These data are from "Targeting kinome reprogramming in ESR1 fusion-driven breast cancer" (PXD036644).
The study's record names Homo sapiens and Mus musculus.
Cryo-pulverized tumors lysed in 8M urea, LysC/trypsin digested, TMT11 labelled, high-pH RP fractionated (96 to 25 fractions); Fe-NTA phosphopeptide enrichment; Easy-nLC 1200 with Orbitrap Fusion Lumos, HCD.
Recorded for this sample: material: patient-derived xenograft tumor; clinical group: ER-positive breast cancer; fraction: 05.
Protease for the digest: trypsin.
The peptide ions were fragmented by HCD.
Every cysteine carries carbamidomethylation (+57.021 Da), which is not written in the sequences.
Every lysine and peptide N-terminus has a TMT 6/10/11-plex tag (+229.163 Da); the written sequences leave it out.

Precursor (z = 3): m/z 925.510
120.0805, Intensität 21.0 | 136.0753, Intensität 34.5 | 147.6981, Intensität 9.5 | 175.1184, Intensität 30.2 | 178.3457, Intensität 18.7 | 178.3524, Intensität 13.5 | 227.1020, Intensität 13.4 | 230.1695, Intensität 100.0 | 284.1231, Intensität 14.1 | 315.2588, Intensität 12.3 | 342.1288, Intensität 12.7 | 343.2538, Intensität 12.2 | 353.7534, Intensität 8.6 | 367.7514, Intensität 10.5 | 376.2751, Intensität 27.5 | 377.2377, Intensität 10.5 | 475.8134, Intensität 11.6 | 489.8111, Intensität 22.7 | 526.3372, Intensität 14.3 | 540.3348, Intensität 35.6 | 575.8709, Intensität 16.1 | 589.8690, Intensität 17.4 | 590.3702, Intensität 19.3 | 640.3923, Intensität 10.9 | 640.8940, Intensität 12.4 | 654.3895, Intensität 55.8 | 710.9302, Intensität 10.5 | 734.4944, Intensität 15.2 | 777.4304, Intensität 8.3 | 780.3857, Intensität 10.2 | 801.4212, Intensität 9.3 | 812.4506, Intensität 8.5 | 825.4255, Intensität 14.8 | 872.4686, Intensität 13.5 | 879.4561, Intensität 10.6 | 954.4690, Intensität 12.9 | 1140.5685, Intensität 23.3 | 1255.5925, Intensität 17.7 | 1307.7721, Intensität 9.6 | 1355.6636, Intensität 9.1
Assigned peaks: Imm-F (120.08), Imm-Y (136.08), y(1) (175.12), whole tag (230.17), b(2)++ (367.75), b(1) (377.24), b(4)++ (489.81), b(5)++ (540.33), b(6)++ (589.87), b(6)++ M+1 (590.37), b(7)++ (654.39), b(8)++ (710.93), b(2) (734.49), y(7) (825.43), y(8) (954.47), y(10) (1140.57), y(11) (1255.59), b(7) (1307.77)
Candidate peptides: {"FKPFTVEIVDSVEAYATMLR": "confident"}
Modified residues: only the fixed ones | Formula: C123[13C]8H206N26[15N]2O35S | Theoretical neutral mass: 2773.5130 Da | Matched intensity: 62% | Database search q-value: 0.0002 | Order not fixed by the main ion series: P3-F4, S11-V12, A14-L19